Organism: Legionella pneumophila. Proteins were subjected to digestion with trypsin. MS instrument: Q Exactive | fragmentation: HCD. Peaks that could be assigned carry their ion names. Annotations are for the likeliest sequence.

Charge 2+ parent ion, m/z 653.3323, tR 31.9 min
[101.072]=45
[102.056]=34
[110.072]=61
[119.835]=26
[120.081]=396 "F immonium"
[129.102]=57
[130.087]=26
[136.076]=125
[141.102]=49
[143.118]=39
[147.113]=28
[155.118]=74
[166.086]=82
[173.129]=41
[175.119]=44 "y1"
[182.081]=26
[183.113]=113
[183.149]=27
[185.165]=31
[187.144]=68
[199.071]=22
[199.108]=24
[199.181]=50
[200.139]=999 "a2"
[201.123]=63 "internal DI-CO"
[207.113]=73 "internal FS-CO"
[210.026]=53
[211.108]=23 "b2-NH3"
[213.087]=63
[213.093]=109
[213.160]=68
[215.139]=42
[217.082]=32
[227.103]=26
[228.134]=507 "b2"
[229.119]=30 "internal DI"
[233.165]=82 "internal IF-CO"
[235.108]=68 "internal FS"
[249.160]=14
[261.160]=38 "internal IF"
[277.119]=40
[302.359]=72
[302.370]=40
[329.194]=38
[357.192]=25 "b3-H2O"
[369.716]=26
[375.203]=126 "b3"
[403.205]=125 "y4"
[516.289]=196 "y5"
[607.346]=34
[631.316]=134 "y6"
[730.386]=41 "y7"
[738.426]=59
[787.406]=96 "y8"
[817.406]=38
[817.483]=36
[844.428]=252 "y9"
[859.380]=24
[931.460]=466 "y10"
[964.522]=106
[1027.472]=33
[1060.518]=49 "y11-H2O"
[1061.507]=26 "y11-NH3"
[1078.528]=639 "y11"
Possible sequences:
#1 NIFSGGVDIGGNR	99%
Calculated mass: 1304.6473 Da; Error: +2.1 ppm; Cleavages seen: 9 of 12; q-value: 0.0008; Observed mass: 1304.650 Da; Order taken from the database: N1-I2, G10-N12